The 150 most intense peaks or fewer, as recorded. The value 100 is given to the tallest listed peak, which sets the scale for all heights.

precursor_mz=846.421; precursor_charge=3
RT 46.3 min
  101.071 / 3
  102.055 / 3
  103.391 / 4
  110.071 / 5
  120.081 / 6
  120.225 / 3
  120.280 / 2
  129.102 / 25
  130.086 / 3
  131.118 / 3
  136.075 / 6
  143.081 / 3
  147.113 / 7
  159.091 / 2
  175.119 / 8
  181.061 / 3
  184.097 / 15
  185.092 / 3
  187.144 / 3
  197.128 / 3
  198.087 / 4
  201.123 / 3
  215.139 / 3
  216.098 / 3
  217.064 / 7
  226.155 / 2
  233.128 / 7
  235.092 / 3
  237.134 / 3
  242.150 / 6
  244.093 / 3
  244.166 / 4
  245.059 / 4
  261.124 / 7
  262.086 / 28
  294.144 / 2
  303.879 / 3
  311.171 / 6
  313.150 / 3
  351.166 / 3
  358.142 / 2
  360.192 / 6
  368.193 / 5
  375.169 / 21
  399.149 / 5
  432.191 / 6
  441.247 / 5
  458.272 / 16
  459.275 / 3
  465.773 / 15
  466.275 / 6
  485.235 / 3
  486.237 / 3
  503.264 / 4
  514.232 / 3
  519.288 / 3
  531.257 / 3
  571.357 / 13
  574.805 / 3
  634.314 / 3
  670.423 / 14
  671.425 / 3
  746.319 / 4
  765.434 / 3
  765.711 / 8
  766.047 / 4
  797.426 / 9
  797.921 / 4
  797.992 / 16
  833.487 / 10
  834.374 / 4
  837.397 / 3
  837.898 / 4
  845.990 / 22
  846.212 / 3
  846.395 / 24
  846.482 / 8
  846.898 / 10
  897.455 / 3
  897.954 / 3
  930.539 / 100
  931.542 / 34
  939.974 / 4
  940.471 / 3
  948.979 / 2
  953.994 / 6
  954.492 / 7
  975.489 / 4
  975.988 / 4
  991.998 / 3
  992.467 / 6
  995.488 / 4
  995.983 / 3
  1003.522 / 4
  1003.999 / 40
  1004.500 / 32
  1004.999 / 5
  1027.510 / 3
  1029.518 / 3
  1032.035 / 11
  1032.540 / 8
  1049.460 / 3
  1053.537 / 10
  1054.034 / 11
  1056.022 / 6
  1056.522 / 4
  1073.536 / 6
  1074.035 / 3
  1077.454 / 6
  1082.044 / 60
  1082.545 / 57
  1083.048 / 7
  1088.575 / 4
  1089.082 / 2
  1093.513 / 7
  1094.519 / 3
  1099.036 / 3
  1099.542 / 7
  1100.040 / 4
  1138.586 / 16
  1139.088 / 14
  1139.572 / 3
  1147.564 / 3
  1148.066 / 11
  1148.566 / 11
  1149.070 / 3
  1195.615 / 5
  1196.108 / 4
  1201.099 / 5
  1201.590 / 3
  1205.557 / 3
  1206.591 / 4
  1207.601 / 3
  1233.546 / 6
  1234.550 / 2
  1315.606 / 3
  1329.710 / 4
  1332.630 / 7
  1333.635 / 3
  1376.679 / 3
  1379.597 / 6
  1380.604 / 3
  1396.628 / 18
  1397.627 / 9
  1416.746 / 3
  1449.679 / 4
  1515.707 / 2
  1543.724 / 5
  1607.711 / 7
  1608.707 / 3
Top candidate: M[Oxidation]NLGVGAYRDDNGK[Succinyl]PYVLPSVR (90%)
Mods: oxidation on M1 and succinylation on K14
Calculated mass: 2536.2380 Da
Share of listed intensity explained: 58%
Bonds covered: 16 of 21
Residues the ladder does not order: Y8-D10, N12-G13, P19-V21
Interpreted peaks: 136.075 -> immonium Y, 175.119 -> y1, 185.092 -> int PS, 198.087 -> b2-CH4SO, 233.128 -> int PY-CO, 245.059 -> b2-NH3, 261.124 -> int PY, 262.086 -> b2, 311.171 -> b3-CH4SO, 358.142 -> b3-NH3, 360.192 -> int PYV, 368.193 -> b4-CH4SO, 375.169 -> b3, 432.191 -> b4, 441.247 -> y4-NH3, 458.272 -> y4, 459.275 -> y4+i, 465.773 -> y8^2, 466.275 -> y8^2+i, 503.264 -> a5, 514.232 -> b5-NH3, 531.257 -> b5, 571.357 -> y5, 670.423 -> y6, 671.425 -> y6+i, 833.487 -> y7, 930.539 -> y8, 931.542 -> y8+i, 939.974 -> y15^2, 940.471 -> y15^2+i, 975.489 -> y16^2, 975.988 -> y16^2+i, 995.488 -> y17-NH3^2, 995.983 -> y17-NH3^2+i, 1003.999 -> y17^2, 1004.500 -> y17^2+i, 1004.999 -> y17^2+2i, 1053.537 -> y18^2, 1054.034 -> y18^2+i, 1073.536 -> y19-NH3^2, 1074.035 -> y19-NH3^2+i, 1082.044 -> y19^2, 1082.545 -> y19^2+i, 1083.048 -> y19^2+2i, 1093.513 -> b10, 1094.519 -> b10+i, 1138.586 -> y20^2, 1139.088 -> y20^2+i, 1195.615 -> y21^2, 1196.108 -> y21^2+i, 1315.606 -> b13-CH4SO, 1329.710 -> y11, 1379.597 -> b13, 1380.604 -> b13+i, 1607.711 -> b14, 1608.707 -> b14+i

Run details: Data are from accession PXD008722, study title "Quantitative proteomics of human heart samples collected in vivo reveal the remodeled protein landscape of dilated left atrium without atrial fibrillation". organism=Homo sapiens. Cleavage enzyme: trypsin. Tandem mass spectra were obtained on Q Exactive by means of HCD fragmentation.